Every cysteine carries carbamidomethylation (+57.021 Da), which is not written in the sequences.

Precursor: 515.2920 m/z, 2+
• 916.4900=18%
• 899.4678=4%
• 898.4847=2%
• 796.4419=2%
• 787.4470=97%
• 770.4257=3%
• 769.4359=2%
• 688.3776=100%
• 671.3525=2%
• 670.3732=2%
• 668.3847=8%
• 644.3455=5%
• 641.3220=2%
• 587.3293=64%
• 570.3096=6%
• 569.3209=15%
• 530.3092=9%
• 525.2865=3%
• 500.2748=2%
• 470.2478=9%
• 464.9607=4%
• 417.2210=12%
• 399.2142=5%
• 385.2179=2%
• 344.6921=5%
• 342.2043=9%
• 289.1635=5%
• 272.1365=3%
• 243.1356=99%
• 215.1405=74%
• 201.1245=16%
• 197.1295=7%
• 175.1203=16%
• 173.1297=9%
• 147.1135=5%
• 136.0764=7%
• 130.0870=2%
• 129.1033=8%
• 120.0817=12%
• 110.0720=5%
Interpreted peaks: 688.3776 = y6, 243.1356 = b2, 787.4470 = y7, 215.1405 = a2, 587.3293 = y5, 916.4900 = y8, 201.1245 = VT internal, 175.1203 = y1, 417.2210 = y3, 342.2043 = b3, 530.3092 = y4, 173.1297 = VT-CO internal, 344.6921 = y6²⁺, 289.1635 = y2, 399.2142 = y3-H2O, 899.4678 = y8-NH3, 272.1365 = y2-NH3, 770.4257 = y7-NH3, 671.3525 = y6-NH3, 898.4847 = y8-H2O, 500.2748 = b5, 670.3732 = y6-H2O, 385.2179 = y7-H2O²⁺, 769.4359 = y7-H2O
First choice: LEVTGLQNR
Confidence: 99%
Mods: none; Chemical formula: C43H76N14O15; Monoisotopic mass: 1028.5615 Da; Explained intensity: 85%; Backbone bonds with an ion: 8 of 8; Protein match: Solute carrier organic anion transporter family member 1B1 (SLCO1B1, Q9Y6L6); Residues: 507-515; Order taken from the database: none

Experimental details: Sample origin: Homo sapiens. The fragmentation method was HCD.